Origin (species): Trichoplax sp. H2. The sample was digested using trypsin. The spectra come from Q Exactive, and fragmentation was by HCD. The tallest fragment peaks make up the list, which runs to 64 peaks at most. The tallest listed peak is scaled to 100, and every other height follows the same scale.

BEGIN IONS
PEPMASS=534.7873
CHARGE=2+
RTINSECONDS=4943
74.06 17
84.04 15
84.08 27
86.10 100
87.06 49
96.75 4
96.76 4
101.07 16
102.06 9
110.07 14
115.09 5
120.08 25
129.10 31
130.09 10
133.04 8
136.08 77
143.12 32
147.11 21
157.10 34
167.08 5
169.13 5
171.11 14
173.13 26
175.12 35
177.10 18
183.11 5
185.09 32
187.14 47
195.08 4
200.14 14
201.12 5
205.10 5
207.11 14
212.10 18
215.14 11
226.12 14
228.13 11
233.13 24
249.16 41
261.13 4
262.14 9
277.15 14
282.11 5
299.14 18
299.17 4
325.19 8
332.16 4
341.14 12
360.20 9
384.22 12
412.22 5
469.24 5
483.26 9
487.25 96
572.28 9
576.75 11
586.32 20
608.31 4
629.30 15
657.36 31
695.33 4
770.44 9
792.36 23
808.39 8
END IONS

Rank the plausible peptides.
SPNLAVPQDK
Probability: 0.99

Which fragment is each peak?
y1 at 147.11, y2 at 262.14, y4 at 487.25, y5 at 586.32, y6 at 657.36, y7 at 770.44, b2 at 185.09, b3 at 299.14, b4 at 412.22, b5 at 483.26, y1-H2O at 129.10, y1-NH3 at 130.09, y4-H2O at 469.24, b2-H2O at 167.08, b3-NH3 at 282.11, a2 at 157.10, a4 at 384.22, internal NLA at 299.17, internal PNL at 325.19, internal PQD at 341.14, Q-NH3 immonium at 84.04, K-NH3 immonium at 84.08, L/I immonium at 86.10, N immonium at 87.06, Q immonium at 101.07

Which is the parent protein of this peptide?
Gamma-butyrobetaine dioxygenase (TRIADDRAFT_25346, B3RYG1, Trichoplax adhaerens), residues 343 to 352.

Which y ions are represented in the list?
y1, y2, y4, y5, y6 and y7.

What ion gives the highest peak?
You are looking at L/I immonium at m/z 86.10, which corresponds to the immonium ion of leucine or isoleucine.